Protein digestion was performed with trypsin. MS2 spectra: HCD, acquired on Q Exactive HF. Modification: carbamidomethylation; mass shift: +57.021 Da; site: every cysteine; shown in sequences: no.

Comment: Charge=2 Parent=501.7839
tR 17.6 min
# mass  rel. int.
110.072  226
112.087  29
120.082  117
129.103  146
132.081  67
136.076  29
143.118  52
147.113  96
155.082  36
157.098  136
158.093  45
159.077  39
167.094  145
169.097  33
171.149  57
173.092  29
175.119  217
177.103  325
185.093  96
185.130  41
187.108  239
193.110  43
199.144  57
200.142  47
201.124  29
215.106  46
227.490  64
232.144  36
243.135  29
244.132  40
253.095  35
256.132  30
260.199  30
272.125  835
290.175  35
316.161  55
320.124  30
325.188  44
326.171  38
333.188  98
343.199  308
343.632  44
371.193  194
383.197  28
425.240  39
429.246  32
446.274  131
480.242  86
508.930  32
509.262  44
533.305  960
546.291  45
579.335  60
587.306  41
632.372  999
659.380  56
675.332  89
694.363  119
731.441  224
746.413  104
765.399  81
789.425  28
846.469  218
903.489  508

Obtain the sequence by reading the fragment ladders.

The precursor at m/z 501.7839 with charge 2+ has a neutral mass of 1001.553 Da.

With water plus a proton (19.018) as the starting point, the y ladder from the C-terminus reads:
y1 175.119: +156.101 = R
y2 232.144: +57.025 = G
y3 333.188: +101.044 = T
y4 446.274: +113.086 = L/I
y5 533.305: +87.031 = S
y6 632.372: +99.067 = V
y7 731.441: +99.069 = V
y8 846.469: +115.028 = D
y9 903.489: +57.020 = G
MH+ exceeds the last y ion by 99.07, corresponding to V

b fragments, read from the N-terminus, starting with one proton (1.007):
b ion 157.098: +156.091 = a gap (could be R, or G + V, in either order)
b ion 272.125: +115.027 = D
b ion 371.193: +99.068 = V

Spectrum assigned to VGDVVSITGR (calc. 1001.551 Da). Caveat: nothing in these steps tells L from I.

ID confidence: high
Assignments:
m/z 112.087: immonium R-17
m/z 129.103: a2
m/z 157.098: b2
m/z 158.093: y1-17
m/z 159.077: internal-TG
m/z 169.097: internal-VS-18
m/z 171.149: internal-VV-28
m/z 175.119: y1
m/z 187.108: internal-VS
m/z 199.144: internal-VV
m/z 201.124: internal-SI
m/z 232.144: y2
m/z 244.132: a3
m/z 272.125: b3
m/z 316.161: y3-17
m/z 333.188: y3
m/z 343.199: a4
m/z 371.193: b4
m/z 429.246: y4-17
m/z 446.274: y4
m/z 533.305: y5
m/z 632.372: y6
m/z 731.441: y7
m/z 846.469: y8
m/z 903.489: y9